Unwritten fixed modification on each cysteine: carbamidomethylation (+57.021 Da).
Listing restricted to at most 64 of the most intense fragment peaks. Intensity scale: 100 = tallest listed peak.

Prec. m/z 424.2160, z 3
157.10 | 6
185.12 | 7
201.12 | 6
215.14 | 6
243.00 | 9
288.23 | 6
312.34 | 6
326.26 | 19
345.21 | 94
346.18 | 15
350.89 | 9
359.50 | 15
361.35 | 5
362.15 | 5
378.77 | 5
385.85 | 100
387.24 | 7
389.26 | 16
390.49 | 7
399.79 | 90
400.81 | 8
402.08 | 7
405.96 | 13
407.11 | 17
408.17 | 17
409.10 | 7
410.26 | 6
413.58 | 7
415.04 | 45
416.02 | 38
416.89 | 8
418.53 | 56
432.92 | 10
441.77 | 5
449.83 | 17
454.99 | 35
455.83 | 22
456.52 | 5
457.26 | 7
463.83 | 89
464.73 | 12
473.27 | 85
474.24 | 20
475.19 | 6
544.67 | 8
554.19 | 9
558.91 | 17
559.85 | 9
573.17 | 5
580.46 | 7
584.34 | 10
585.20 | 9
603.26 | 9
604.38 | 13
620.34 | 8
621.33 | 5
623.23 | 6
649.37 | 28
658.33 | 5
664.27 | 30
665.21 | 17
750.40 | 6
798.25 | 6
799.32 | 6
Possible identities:
  GPDHFPFQGLR, 99%
Modified residues: none; Backbone bonds with an ion: 7 of 10; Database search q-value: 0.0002; Order not fixed by the main ion series: G1-P2, D3-H4, L10-R11
Explained peaks: 288.23 y2 | 345.21 y3 | 473.27 y4 | 620.34 y5 | 359.50 y6²⁺ | 432.92 y7²⁺ | 558.91 y9²⁺ | 407.11 b4 | 554.19 b5 | 326.26 b6²⁺ | 798.25 b7 | 399.79 b7²⁺ | 463.83 b8²⁺ | 157.10 y1-H2O | 389.26 b4-H2O | 418.53 prec-H2O³⁺ | 474.24 y4+i

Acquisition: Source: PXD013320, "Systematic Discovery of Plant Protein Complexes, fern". The sample derives from Ceratopteris richardii. Recorded for this sample: run type: fraction series; material: frond extract; extract: native extract, size exclusion chromatography. Proteins were cut into peptides with trypsin. Spectrometer: Orbitrap Fusion. Expect fragment mass errors of up to 0.5 m/z.